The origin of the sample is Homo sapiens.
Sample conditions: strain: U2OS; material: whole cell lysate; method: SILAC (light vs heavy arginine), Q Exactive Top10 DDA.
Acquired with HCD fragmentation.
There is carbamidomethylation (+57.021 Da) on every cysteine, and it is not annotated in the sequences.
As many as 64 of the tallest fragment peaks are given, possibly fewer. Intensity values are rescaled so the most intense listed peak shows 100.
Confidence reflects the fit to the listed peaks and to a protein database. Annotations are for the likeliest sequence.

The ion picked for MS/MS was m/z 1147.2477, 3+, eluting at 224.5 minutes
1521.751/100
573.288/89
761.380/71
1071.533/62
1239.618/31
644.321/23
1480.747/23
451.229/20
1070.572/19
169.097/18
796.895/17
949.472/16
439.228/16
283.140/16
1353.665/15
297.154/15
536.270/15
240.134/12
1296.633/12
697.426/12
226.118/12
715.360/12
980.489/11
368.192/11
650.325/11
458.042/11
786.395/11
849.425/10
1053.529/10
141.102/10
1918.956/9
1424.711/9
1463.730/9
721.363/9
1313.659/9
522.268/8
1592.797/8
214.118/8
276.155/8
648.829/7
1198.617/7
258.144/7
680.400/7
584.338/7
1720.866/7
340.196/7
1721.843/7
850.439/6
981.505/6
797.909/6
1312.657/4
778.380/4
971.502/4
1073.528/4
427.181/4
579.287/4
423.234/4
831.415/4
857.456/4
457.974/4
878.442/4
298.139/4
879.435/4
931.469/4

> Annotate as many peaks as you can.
{"276.155": "y2+", "573.288": "y5+", "644.321": "y6+", "715.360": "y7+", "786.395": "y8+", "1071.533": "y11+", "536.270": "y11++", "1239.618": "y13+", "1296.633": "y14+", "648.829": "y14++", "1353.665": "y15+", "1424.711": "y16+", "1521.751": "y17+", "761.380": "y17++", "1592.797": "y18+", "796.895": "y18++", "1720.866": "y20+", "980.489": "y23++", "214.118": "b2+", "584.338": "b6+", "697.426": "b7+", "857.456": "b8+", "971.502": "b9+", "1070.572": "b10+", "1198.617": "b12+", "1312.657": "b14+", "1480.747": "b16+", "1918.956": "b22+", "258.144": "y2-H2O+", "680.400": "b7-NH3+", "1053.529": "b10-NH3+", "1463.730": "b16-NH3+", "141.102": "int PA-CO", "169.097": "int PA", "226.118": "int GPA", "240.134": "int APA", "283.140": "int AGGP", "297.154": "int PAAG", "298.139": "int PAE", "368.192": "int PAAGA", "427.181": "int PAEE", "439.228": "int PAAGAA", "451.229": "int PAGGPA"}

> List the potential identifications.
VNIGSLICNVGAGGPAPAAGAAPAGGPAPSTAAAPAEEK
Assignment confidence: very strong, 99%

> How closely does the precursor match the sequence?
+0.3 ppm, based on a calculated m/z of 1147.2473.

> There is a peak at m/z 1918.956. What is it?
m/z 1918.956, ion b22+, the first 22 residues (VNIGSLICNVGAGGPAPAAGAA), charge 1+.